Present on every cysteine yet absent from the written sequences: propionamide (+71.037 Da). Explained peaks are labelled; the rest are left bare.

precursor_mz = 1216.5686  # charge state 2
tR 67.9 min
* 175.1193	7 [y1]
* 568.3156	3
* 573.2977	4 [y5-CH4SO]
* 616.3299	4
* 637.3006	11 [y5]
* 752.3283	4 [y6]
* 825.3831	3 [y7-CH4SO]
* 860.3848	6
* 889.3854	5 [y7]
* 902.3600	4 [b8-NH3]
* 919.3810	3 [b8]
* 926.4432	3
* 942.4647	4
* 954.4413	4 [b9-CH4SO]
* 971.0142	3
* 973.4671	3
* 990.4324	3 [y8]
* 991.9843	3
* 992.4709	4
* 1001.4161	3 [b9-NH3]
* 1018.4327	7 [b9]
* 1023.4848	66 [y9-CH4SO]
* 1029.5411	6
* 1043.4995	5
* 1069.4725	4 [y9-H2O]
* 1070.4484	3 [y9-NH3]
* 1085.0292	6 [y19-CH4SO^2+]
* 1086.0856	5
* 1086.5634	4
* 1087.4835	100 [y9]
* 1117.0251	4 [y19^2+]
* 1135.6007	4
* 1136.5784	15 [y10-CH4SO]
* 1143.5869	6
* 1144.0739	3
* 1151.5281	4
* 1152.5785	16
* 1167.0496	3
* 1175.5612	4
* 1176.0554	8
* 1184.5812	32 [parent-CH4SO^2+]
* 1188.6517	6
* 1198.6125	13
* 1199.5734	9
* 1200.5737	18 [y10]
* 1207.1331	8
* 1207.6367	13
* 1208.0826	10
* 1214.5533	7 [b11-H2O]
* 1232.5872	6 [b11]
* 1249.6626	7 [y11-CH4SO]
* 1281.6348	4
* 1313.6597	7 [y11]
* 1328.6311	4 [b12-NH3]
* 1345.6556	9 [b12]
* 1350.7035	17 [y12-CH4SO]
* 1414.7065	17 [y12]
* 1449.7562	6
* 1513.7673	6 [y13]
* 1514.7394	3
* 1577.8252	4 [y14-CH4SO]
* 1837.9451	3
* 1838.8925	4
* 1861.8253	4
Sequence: AQWGSNM(ox)QVTLIPTHDSEVM(ox)R
ID confidence: 99%
Molecular formula: C102H162N30O35S2; Calculated mass: 2431.1260 Da; Precursor mass error: -1.4 ppm; Share of listed intensity explained: 68%; Bond coverage: 11 of 20; Protein match: Microtubule-associated protein 1B (MAP1B, P46821); Measured neutral mass: 2431.123 Da; Stretches of unproven order: A1-Q2, W3-Q8, S17-M20

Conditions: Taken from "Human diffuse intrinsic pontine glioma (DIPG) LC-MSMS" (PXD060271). The analysed material came from Homo sapiens. Protein cleavage by trypsin. The spectra come from Q Exactive HF, and fragmentation was by HCD.